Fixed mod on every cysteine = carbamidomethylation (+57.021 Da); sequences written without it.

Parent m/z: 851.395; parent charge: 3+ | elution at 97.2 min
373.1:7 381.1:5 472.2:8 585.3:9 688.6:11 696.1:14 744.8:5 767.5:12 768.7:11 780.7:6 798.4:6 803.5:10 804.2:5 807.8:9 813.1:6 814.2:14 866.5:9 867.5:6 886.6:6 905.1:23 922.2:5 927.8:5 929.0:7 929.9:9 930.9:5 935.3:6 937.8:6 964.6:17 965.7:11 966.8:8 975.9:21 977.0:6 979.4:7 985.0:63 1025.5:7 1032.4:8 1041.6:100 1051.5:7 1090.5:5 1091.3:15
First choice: DPCVLCTTSESGEHIVAGAGELHL
Match confidence: highly likely
Molecular formula: C106H170N30O39S2
Calculated monoisotopic mass: 2551.1683 Da
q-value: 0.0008
Stretches of unproven order: D1-C3, C6-T8, S9-I15, G18-H23
Ion assignments: y8 767.5, y9 866.5, y16 2+ 803.5, y21 2+ 1090.5, b3 373.1, b4 472.2, b5 585.3, b17 2+ 929.0, b23 3+ 807.8, y9 13C 867.5

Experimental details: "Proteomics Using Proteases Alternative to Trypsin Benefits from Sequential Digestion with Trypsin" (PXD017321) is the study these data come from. The material is from Schizosaccharomyces pombe OY26. Sample details: strain: oy26; material: whole cell lysate; extract: in-gel digest with AspN. Digest: Asp-N. Precursors were fragmented using CID; instrument: LTQ Orbitrap Elite. Expect fragment mass errors of up to 0.5 m/z.